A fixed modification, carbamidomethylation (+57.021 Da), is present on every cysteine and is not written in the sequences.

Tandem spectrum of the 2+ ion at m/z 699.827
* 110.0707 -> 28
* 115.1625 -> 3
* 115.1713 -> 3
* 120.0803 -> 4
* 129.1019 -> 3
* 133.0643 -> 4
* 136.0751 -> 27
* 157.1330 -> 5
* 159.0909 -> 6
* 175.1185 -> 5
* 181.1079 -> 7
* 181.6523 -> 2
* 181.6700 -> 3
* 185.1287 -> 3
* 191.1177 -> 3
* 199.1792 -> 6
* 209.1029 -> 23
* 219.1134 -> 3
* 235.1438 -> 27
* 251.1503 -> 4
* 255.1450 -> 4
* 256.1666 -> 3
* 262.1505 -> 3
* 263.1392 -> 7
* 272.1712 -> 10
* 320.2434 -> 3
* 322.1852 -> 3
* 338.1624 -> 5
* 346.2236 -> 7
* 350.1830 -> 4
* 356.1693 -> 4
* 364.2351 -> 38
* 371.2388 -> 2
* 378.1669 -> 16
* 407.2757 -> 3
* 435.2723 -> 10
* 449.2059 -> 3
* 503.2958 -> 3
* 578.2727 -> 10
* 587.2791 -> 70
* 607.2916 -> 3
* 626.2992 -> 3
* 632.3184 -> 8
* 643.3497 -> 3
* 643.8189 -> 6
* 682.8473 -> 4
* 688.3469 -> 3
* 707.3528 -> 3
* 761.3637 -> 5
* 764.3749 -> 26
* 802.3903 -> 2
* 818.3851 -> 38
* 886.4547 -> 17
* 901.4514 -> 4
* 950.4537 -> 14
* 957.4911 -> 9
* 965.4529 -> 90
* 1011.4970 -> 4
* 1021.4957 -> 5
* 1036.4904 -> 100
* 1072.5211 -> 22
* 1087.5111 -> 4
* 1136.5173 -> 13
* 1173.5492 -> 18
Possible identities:
  YVDAWGGM[Oxidation]IQSR	secure
Elemental formula: C61H91N17O19S
Explained intensity: 28%
Backbone bonds with an ion: 8 of 11
Protein: Aldo-keto reductase Rv2971 (Rv2971, P9WQA5)
Location: 124-135
Observed mass: 1397.639 Da
Assigned peaks:
| m/z | ion |
|---|---|
| 136.0751 | imm Y |
| 159.0909 | imm W |
| 175.1185 | y1+ |
| 235.1438 | a2+ |
| 262.1505 | y2+ |
| 263.1392 | b2+ |
| 378.1669 | b3+ |
| 449.2059 | b4+ |
| 503.2958 | y4+ |
| 632.3184 | y5-H2O+ |
| 643.3497 | y6-CH4SO+ |
| 707.3528 | y6+ |
| 764.3749 | y7+ |
| 886.4547 | y8-CH4SO+ |
| 950.4537 | y8+ |
| 957.4911 | y9-CH4SO+ |
| 1021.4957 | y9+ |
| 1072.5211 | y10-CH4SO+ |
| 1136.5173 | y10+ |
Apparently also in the isolation window: LLHAFGECTVPR, 2+, precursor 700.36. Ions: y2+ 272.1712, b3+ 364.2351, y3+ 371.2388, b4+ 435.2723, y6+ 761.3637, y7+ 818.3851, y8+ 965.4529, y9+ 1036.4904, y10+ 1173.5492

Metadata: The sample was sourced from Mycobacterium tuberculosis H37Rv. The protease used was trypsin. Instrument used: Orbitrap Eclipse.